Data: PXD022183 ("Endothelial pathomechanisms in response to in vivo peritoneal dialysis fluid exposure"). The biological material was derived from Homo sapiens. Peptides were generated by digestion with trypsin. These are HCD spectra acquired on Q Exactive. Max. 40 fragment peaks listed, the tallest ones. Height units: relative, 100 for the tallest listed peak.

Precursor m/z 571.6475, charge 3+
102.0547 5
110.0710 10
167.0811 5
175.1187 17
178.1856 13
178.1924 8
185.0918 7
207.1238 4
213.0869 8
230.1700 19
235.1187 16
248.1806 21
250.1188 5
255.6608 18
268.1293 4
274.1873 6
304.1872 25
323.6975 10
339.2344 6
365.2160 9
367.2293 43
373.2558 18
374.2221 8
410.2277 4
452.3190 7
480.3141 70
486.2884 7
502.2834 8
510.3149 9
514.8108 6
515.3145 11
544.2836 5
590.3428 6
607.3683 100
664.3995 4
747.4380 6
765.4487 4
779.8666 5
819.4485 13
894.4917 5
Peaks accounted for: {"175.1187": "y1", "274.1873": "y2", "373.2558": "y3", "510.3149": "y4", "255.6608": "y4^2", "607.3683": "y5", "304.1872": "y5^2", "819.4485": "y7", "410.2277": "y7^2", "367.2293": "b1", "480.3141": "b2", "664.3995": "b4", "765.4487": "b5", "894.4917": "b6", "590.3428": "y5-NH3", "323.6975": "b4-H2O^2", "747.4380": "b5-H2O", "374.2221": "b5-H2O^2", "339.2344": "a1", "452.3190": "a2", "167.0811": "internal PS-H2O", "185.0918": "internal PS", "207.1238": "internal PH-CO", "213.0869": "internal PD", "235.1187": "internal PH", "102.0547": "imm(E)", "110.0710": "imm(H)", "230.1700": "tag ion"}
Ranking: {"(+229.16)-HLPSTEPDPHVVR": "99%"}
Mods: a TMT 6/10/11-plex tag on the N-terminus; Chemical formula: C73[13C]4H122N21[15N]O22; Calculated mass: 1711.9209 Da; Error: -0.1 ppm; Explained intensity: 82%; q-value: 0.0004; Protein match: Heterogeneous nuclear ribonucleoprotein U-like protein 1 (HNRNPUL1, Q9BUJ2); Protein positions: 271-283; Species: Homo sapiens; Precursor neutral mass: 1711.921 Da; Residues whose order the peaks leave open: P3-S4, P7-D8